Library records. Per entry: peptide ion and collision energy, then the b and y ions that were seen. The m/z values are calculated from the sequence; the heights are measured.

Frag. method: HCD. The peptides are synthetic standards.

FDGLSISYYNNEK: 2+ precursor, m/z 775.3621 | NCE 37
mass:147.113, y:7, assignment:y1
mass:263.103, y:74, assignment:b2
mass:276.155, y:9, assignment:y2
mass:320.124, y:100, assignment:b3
mass:390.198, y:26, assignment:y3
mass:433.208, y:9, assignment:b4
mass:504.241, y:35, assignment:y4
mass:520.240, y:2, assignment:b5
mass:667.305, y:28, assignment:y5
mass:830.368, y:13, assignment:y6
mass:917.400, y:31, assignment:y7
mass:1030.484, y:8, assignment:y8
mass:1117.516, y:13, assignment:y9
mass:1287.622, y:2, assignment:y11
mass:1402.649, y:1, assignment:y12

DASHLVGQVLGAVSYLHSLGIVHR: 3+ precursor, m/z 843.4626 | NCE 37
mass:175.119, y:41, assignment:y1
mass:187.071, y:5, assignment:b2
mass:312.178, y:17, assignment:y2
mass:404.701, y:6, assignment:b8^2+
mass:411.162, y:98, assignment:b4
mass:411.246, y:18, assignment:y3
mass:454.235, y:10, assignment:b9^2+
mass:459.767, y:23, assignment:y8^2+
mass:510.777, y:5, assignment:b10^2+
mass:516.309, y:4, assignment:y9^2+
mass:524.246, y:84, assignment:b5
mass:524.330, y:6, assignment:y4
mass:539.288, y:16, assignment:b11^2+
mass:574.807, y:6, assignment:b12^2+
mass:581.352, y:43, assignment:y5
mass:597.841, y:4, assignment:y10^2+
mass:623.315, y:41, assignment:b6
mass:641.357, y:8, assignment:y11^2+
mass:680.336, y:12, assignment:b7
mass:690.891, y:5, assignment:y12^2+
mass:694.436, y:37, assignment:y6
mass:726.410, y:3, assignment:y13^2+
mass:754.920, y:9, assignment:y14^2+
mass:781.468, y:98, assignment:y7
mass:808.395, y:41, assignment:b8
mass:811.462, y:11, assignment:y15^2+
mass:860.996, y:3, assignment:y16^2+
mass:907.463, y:38, assignment:b9
mass:918.527, y:100, assignment:y8
mass:953.536, y:7, assignment:y18^2+
mass:1003.071, y:5, assignment:y19^2+
mass:1020.547, y:14, assignment:b10
mass:1031.611, y:39, assignment:y9
mass:1059.613, y:4, assignment:y20^2+
mass:1077.569, y:18, assignment:b11
mass:1148.606, y:19, assignment:b12
mass:1194.674, y:26, assignment:y10
mass:1247.674, y:5, assignment:b13
mass:1281.706, y:51, assignment:y11
mass:1334.706, y:4, assignment:b14
mass:1380.775, y:20, assignment:y12
mass:1451.812, y:8, assignment:y13
mass:1508.833, y:36, assignment:y14
mass:1621.917, y:14, assignment:y15
mass:1720.986, y:3, assignment:y16

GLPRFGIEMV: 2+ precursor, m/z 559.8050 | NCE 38
mass:118.086, y:26, assignment:y1
mass:171.113, y:8, assignment:b2
mass:249.127, y:23, assignment:y2
mass:286.171, y:1, assignment:b5^2+
mass:424.267, y:9, assignment:b4
mass:571.335, y:17, assignment:b5
mass:628.357, y:12, assignment:b6
mass:741.441, y:20, assignment:b7
mass:851.444, y:3, assignment:y7
mass:870.483, y:100, assignment:b8
mass:948.497, y:44, assignment:y8
mass:1001.524, y:7, assignment:b9

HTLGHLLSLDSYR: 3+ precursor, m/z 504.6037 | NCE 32
mass:175.119, y:7, assignment:y1
mass:239.114, y:8, assignment:b2
mass:273.643, y:62, assignment:b5^2+
mass:330.185, y:43, assignment:b6^2+
mass:338.182, y:2, assignment:y2
mass:352.198, y:1, assignment:b3
mass:386.727, y:10, assignment:b7^2+
mass:409.219, y:13, assignment:b4
mass:425.214, y:25, assignment:y3
mass:430.243, y:6, assignment:b8^2+
mass:540.241, y:22, assignment:y4
mass:544.298, y:2, assignment:b10^2+
mass:546.278, y:63, assignment:b5
mass:552.296, y:4, assignment:y9^2+
mass:580.807, y:3, assignment:y10^2+
mass:637.349, y:3, assignment:y11^2+
mass:653.325, y:21, assignment:y5
mass:659.362, y:11, assignment:b6
mass:687.872, y:8, assignment:y12^2+
mass:740.357, y:100, assignment:y6
mass:853.441, y:60, assignment:y7
mass:966.525, y:13, assignment:y8
mass:1160.606, y:1, assignment:y10

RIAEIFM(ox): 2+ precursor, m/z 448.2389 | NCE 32
mass:166.053, y:99, assignment:y1
mass:270.192, y:2, assignment:b2
mass:313.122, y:30, assignment:y2
mass:341.230, y:6, assignment:b3
mass:470.272, y:100, assignment:b4
mass:583.356, y:64, assignment:b5
mass:730.425, y:38, assignment:b6